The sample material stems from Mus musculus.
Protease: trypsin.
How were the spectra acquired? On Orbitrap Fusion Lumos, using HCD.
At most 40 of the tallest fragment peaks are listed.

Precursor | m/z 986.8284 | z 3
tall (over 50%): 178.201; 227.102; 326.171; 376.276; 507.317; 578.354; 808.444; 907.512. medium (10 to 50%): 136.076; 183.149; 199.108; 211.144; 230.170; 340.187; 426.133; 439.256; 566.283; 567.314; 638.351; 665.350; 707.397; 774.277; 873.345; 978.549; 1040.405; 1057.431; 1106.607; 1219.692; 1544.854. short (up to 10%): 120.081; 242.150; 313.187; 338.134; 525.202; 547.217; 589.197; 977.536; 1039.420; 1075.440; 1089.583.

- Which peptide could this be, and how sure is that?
  VYM(ox)DYNATTPLEPEVIQAVTEAMK(tmt) - high

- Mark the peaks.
  376.276 -> y1 +K(tmt), 507.317 -> y2 +M, 578.354 -> y3 +A, 707.397 -> y4 +E, 808.444 -> y5 +T, 907.512 -> y6 +V, 978.549 -> y7 +A, 1106.607 -> y8 +Q, 1219.692 -> y9 +I, 1544.854 -> y12 +PEV, 525.202 -> b4, 873.345 -> b7 +YNA, 1075.440 -> b9 +TT, 1089.583 -> y8-NH3, 1057.431 -> b9-H2O, 183.149 -> PL-CO internal, 199.108 -> TP internal, 211.144 -> PL internal, 227.102 -> EP internal, 242.150 -> IQ internal, 313.187 -> IQA internal, 326.171 -> PEV internal, 340.187 -> PLE internal, 426.133 -> YM(ox)D internal, 439.256 -> PEVI internal, 566.283 -> PLEPE internal, 567.314 -> PEVIQ internal, 589.197 -> YM(ox)DY internal, 638.351 -> PEVIQA internal, 665.350 -> PLEPEV internal, 136.076 -> immonium Y, 230.170 -> intact tag

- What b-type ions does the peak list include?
  b4, b7 and b9.

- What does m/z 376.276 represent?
  mz=376.276; ion=y1; description=the last residue (K), charge 1+

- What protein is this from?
  Selenocysteine lyase (Scly, Q9JLI6), residues 20 to 43.